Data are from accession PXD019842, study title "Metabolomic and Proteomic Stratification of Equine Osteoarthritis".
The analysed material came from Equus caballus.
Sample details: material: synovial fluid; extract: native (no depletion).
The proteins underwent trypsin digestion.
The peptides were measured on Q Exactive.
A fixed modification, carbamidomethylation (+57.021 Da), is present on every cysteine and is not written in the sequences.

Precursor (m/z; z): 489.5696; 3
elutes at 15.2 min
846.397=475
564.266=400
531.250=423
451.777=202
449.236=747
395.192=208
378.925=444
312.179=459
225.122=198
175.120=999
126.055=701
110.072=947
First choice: PPPNSQGPQDHHR (high)
Formula: C61H91N23O20; Error: +4.0 ppm; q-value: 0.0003; Neutral mass: 1465.687 Da
Peak assignments: 175.12 [y1], 312.18 [y2], 449.24 [y3], 225.12 [y3++], 564.27 [y4], 395.19 [y6++], 846.40 [y7], 531.25 [y9++], 110.07 [imm. H]